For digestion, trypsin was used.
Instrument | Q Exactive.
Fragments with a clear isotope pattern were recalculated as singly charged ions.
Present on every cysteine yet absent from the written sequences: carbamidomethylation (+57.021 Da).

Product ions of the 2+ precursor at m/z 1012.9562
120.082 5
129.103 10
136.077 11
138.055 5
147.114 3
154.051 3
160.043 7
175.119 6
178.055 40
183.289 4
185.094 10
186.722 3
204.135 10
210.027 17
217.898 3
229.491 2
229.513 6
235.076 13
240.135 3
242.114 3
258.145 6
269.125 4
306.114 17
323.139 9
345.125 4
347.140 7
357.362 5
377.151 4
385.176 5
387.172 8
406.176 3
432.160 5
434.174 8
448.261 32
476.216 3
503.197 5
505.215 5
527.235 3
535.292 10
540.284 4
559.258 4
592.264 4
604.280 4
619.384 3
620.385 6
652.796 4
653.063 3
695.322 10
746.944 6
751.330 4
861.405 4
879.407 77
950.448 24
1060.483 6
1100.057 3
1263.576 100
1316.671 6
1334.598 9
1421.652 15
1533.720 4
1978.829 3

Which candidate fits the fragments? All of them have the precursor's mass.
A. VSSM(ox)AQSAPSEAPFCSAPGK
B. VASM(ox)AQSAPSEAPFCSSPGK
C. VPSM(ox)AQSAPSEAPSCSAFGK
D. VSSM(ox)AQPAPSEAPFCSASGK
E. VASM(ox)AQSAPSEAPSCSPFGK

E, VASM(ox)AQSAPSEAPSCSPFGK.

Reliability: very strong
Assignments: 1263.576 [y12] | 879.407 [y8] | 448.261 [y4] | 950.448 [y9] | 306.114 [int. ASM(ox)] | 1421.652 [y14] | 235.076 [int. SM(ox)] | 535.292 [y5] | 129.103 [y1-H2O] | 695.322 [y6] | 204.135 [y2] | 185.094 [int. PS] | 1334.598 [y13] | 387.172 [b4-H2O] | 434.174 [int. SM(ox)AQ] | 347.140 [int. M(ox)AQ] | 258.145 [b3] | 432.160 [int. PSCS] | 120.082 [F immonium] | 385.176 [int. APSE] | 377.151 [int. ASM(ox)A] | 861.405 [y8-H2O] | 345.125 [int. PSC] | 540.284 [b6-CH4SO] | 604.280 [b6] | 147.114 [y1] | 240.135 [b3-H2O] | 476.216 [b5]